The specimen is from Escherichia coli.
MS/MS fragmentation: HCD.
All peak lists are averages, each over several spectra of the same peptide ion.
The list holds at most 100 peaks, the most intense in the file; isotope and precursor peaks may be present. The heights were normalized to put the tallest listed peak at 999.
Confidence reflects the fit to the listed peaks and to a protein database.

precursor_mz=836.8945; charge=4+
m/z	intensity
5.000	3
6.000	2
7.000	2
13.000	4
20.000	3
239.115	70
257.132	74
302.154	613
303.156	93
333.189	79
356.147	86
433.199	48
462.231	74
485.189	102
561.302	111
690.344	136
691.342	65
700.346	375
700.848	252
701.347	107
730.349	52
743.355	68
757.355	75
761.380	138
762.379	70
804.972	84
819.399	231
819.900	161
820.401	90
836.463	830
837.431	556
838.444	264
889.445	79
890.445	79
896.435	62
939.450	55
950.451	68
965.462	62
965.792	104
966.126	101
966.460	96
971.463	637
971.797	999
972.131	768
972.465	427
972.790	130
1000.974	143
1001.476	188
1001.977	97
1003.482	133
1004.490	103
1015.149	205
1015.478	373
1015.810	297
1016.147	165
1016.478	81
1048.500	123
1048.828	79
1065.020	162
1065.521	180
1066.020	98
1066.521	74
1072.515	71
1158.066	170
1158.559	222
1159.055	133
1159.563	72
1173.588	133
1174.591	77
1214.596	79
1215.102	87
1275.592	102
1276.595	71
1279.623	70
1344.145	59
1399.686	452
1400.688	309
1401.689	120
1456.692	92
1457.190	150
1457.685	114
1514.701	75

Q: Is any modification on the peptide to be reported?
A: No modifications to list.

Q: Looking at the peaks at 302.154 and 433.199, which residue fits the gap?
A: The spacing comes out at 131.045. That corresponds to methionine (M), residue mass 131.040.

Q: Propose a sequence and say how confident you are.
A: MAVMPEEELWKTFDTHPEGLNQAEVESAR (confidence 99%)

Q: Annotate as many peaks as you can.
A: 333.189: y3 | 462.231: y4 | 561.302: y5 | 690.344: y6 | 761.380: y7 | 889.445: y8 | 1003.482: y9 | 1173.588: y11 | 1399.686: y13 | 700.346: y13 2+ | 819.399: y15 2+ | 950.451: y17 2+ | 1000.974: y18 2+ | 1065.020: y19 2+ | 1158.066: y20 2+ | 1214.596: y21 2+ | 1456.692: y25 2+ | 971.463: y25 3+ | 1015.149: y26 3+ | 302.154: b3 | 433.199: b4 | 239.115: internal-TH | 356.147: internal-PEE | 485.189: internal-PEEE | 303.156: b3 iso1 | 691.342: y6 iso1 | 700.848: y13 2+ iso1 | 701.347: y13 2+ iso2 | 762.379: y7 iso1 | 819.900: y15 2+ iso1 | 820.401: y15 2+ iso2 | 890.445: y8 iso1 | 971.797: y25 3+ iso1 | 972.131: y25 3+ iso2 | 972.465: y25 3+ iso3 | 1001.476: y18 2+ iso1 | 1001.977: y18 2+ iso2 | 1004.490: y9 iso1 | 1015.478: y26 3+ iso1 | 1015.810: y26 3+ iso2 | 1016.147: y26 3+ iso3 | 1065.521: y19 2+ iso1 | 1066.020: y19 2+ iso2 | 1066.521: y19 2+ iso3 | 1158.559: y20 2+ iso1 | 1159.055: y20 2+ iso2 | 1159.563: y20 2+ iso3 | 1174.591: y11 iso1 | 1215.102: y21 2+ iso1 | 1400.688: y13 iso1 | 1401.689: y13 iso2 | 1457.190: y25 2+ iso1 | 1457.685: y25 2+ iso2